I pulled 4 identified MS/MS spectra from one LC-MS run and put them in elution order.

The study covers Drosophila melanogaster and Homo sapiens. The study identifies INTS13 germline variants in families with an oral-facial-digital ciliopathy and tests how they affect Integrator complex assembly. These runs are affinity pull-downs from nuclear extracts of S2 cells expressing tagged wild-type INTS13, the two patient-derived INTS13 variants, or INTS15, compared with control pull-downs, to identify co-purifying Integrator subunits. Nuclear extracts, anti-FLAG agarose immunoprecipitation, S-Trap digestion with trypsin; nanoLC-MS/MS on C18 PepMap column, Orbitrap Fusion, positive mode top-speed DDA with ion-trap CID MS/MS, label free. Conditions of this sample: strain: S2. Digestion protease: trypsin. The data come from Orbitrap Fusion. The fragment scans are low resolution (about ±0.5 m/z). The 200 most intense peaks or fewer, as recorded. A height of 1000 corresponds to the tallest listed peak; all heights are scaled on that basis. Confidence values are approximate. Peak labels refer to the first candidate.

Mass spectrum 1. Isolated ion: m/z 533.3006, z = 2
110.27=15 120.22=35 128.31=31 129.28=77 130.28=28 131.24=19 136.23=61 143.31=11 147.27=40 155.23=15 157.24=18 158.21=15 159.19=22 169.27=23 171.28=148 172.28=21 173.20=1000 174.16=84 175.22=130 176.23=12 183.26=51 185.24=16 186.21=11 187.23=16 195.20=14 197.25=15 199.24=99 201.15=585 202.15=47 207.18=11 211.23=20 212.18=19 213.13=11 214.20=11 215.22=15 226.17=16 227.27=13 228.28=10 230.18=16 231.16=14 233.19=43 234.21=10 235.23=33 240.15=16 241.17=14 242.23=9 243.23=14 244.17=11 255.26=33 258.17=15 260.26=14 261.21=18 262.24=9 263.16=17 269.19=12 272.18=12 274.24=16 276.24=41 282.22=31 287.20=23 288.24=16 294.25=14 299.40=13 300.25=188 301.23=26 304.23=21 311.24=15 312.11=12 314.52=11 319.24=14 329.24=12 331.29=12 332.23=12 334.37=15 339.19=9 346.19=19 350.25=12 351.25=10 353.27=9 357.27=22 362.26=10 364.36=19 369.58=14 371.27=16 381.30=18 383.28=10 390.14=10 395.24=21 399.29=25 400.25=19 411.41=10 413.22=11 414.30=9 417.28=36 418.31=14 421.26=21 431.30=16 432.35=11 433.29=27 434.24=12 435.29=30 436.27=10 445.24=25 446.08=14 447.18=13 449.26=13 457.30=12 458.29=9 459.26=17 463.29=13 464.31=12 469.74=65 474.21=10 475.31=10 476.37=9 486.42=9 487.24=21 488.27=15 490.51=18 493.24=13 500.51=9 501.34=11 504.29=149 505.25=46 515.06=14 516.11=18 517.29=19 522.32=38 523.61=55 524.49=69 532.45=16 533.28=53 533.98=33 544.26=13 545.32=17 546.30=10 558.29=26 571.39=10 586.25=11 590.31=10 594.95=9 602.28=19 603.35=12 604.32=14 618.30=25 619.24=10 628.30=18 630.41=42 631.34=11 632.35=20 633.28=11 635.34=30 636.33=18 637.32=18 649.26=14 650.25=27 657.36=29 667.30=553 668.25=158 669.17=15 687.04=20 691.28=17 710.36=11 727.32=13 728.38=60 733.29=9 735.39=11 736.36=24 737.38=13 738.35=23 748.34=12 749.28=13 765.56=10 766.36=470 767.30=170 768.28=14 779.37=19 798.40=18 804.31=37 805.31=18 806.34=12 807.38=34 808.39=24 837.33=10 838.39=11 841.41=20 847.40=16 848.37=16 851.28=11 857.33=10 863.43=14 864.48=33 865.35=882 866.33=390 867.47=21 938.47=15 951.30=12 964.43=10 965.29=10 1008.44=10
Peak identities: 136.23 = imm(Y); 173.20 = a2; 175.22 = y1; 183.26 = b2-H2O; 201.15 = b2; 282.22 = b3-H2O; 287.20 = y2-NH3; 300.25 = b3; 304.23 = y2; 417.28 = y3; 487.24 = y4-NH3; 504.29 = y4; 505.25 = y4 isotope; 650.25 = y5-NH3; 667.30 = y5; 668.25 = y5 isotope; 766.36 = y6; 767.30 = y6 isotope; 865.35 = y7; 866.33 = y7 isotope
Candidate: TVVVYSLER - secure
Matched intensity: 58%
Protein: GM21396p (tex, Q8MSF3)
Taxon: Drosophila melanogaster

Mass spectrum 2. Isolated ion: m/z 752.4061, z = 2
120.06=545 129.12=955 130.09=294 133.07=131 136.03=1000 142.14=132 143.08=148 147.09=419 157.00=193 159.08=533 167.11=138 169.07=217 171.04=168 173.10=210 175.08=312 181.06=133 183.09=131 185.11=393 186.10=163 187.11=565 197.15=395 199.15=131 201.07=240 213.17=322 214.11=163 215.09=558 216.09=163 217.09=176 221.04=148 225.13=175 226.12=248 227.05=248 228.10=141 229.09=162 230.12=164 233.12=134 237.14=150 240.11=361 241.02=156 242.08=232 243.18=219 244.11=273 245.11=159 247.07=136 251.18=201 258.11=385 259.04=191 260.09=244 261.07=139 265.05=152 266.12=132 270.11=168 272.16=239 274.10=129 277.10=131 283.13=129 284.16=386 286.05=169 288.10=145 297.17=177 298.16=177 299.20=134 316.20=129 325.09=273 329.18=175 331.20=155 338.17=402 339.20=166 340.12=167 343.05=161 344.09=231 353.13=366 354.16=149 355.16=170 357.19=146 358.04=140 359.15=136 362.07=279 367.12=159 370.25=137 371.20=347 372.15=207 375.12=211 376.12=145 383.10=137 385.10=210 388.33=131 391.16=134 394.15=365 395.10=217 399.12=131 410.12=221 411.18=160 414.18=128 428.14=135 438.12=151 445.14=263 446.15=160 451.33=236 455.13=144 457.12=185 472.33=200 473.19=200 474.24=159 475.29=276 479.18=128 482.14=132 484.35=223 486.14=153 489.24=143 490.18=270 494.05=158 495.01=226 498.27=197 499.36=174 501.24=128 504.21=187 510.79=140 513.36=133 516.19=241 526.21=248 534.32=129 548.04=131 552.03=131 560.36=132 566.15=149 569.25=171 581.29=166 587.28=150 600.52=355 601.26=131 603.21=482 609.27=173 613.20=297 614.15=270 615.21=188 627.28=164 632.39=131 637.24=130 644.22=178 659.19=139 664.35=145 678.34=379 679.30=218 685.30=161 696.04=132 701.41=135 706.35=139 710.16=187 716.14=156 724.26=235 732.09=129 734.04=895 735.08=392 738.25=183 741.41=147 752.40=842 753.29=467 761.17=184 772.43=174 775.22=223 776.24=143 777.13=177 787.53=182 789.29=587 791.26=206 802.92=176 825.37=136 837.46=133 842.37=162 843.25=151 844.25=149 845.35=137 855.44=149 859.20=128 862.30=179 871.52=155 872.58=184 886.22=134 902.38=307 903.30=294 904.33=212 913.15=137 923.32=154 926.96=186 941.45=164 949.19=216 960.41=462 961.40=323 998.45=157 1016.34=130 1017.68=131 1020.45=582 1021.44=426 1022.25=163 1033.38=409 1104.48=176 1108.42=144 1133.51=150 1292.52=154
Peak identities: 129.12 = y1-H2O; 136.03 = imm(Y); 147.09 = y1; 230.12 = a2; 240.11 = b2-H2O; 258.11 = b2; 260.09 = y2; 353.13 = b3-H2O; 371.20 = b3; 388.33 = y3; 445.14 = y4; 484.35 = b4; 560.36 = y5; 581.29 = b5; 1020.45 = y9; 1021.44 = y9 isotope; 1133.51 = y10
Candidate: EQILPYSLDGQIK - probable
Matched intensity: 14%
Protein: Zinc finger protein 2 (zfh2, P28167)
Taxon: Drosophila melanogaster

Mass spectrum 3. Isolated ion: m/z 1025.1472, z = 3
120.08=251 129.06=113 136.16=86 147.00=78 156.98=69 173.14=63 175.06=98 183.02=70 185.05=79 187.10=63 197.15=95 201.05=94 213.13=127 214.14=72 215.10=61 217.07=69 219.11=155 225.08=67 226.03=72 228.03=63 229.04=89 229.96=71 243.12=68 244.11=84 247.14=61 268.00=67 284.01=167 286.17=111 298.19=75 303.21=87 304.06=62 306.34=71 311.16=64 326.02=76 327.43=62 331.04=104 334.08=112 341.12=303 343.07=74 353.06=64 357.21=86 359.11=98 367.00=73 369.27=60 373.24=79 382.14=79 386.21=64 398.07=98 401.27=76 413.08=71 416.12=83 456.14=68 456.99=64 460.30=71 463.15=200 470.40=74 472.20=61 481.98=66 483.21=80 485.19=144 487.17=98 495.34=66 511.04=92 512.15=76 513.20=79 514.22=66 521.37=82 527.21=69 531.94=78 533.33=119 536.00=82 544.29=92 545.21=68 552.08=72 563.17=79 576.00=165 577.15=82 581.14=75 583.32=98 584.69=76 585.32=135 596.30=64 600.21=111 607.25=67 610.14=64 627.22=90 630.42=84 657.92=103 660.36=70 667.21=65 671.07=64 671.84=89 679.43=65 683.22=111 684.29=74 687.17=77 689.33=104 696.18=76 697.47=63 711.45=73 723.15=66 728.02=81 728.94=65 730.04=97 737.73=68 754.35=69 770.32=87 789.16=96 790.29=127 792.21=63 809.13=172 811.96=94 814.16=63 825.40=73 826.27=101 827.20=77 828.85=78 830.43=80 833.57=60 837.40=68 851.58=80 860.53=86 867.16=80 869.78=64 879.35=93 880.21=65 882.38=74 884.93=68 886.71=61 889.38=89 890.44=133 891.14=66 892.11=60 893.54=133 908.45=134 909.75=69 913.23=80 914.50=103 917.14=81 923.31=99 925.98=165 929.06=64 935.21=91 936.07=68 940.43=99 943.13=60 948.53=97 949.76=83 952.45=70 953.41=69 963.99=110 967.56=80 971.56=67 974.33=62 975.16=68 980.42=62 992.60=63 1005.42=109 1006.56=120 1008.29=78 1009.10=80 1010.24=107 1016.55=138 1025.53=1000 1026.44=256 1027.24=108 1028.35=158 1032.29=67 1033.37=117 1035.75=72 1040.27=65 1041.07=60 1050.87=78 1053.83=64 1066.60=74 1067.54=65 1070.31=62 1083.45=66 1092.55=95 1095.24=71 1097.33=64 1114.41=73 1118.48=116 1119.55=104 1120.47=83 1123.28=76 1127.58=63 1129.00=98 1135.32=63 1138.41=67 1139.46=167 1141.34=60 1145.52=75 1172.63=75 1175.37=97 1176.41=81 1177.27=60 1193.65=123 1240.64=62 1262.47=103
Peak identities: 175.06 = y1; 187.10 = a2; 286.17 = b3; 303.21 = y2; 416.12 = y3; 470.40 = b5; 585.32 = b6; 660.36 = y5; 789.16 = y6; 890.44 = y7; 952.45 = y17^2+; 1005.42 = y8; 1066.60 = y19^2+; 1092.55 = b21^2+; 1118.48 = y9; 1175.37 = y10; 1176.41 = y10 isotope; 1262.47 = y11
Candidate: LTALADQNDVEMNPDALSGIDTEDELQR - probable
Matched intensity: 9%
Protein: DNA repair protein XRCC1 (XRCC1, Q9UB07)
Taxon: Drosophila melanogaster

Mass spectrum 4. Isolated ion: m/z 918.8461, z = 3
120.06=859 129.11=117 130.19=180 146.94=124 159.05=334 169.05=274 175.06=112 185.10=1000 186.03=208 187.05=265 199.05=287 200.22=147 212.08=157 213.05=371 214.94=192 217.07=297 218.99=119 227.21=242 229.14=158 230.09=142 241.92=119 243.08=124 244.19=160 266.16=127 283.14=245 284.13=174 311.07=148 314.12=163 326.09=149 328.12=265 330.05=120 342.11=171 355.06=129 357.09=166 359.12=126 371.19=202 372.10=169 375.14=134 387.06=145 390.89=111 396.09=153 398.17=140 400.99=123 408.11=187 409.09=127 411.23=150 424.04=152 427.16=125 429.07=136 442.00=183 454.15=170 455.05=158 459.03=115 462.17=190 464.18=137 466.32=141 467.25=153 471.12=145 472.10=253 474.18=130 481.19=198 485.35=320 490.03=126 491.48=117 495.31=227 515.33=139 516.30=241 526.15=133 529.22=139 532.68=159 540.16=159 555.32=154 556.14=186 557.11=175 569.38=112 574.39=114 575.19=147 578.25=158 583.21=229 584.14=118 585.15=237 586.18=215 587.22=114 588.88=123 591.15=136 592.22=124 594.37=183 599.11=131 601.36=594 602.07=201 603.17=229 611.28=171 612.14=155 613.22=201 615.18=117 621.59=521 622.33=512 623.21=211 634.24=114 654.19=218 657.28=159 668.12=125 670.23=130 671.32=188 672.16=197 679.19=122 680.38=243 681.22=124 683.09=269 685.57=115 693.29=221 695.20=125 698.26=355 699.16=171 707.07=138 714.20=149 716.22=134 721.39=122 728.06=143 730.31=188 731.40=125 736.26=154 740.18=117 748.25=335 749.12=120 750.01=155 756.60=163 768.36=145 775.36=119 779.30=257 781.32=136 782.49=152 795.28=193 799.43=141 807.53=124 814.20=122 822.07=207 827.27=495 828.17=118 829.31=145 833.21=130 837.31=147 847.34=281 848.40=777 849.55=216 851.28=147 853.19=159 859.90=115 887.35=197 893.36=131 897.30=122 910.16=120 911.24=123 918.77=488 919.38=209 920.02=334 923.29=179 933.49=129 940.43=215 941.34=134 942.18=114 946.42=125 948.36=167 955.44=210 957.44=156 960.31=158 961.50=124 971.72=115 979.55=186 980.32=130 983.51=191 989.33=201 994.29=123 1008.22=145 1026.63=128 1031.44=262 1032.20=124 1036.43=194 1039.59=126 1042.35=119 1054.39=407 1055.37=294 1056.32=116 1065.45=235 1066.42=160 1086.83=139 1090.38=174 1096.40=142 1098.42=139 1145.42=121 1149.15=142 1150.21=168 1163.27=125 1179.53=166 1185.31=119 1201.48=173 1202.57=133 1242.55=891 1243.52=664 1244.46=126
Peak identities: 120.06 = imm(F); 146.94 = y1; 185.10 = a2; 213.05 = b2; 454.15 = b5; 464.18 = y4; 583.21 = b6; 584.14 = b6 isotope; 611.28 = y5; 671.32 = y12^2+; 698.26 = b13-H2O^2+; 748.25 = y6; 749.12 = y6 isotope; 847.34 = y7; 848.40 = y23^3+; 960.31 = y8; 979.55 = y17^2+; 1031.44 = y9; 1145.42 = y10; 1242.55 = y11; 1243.52 = y11 isotope
Candidate: VLPSGETLLELNFVPNAIVHFGFIK - secure
Matched intensity: 19%
Protein: GH28815p (CG18238, Q6NL44)
Taxon: Drosophila melanogaster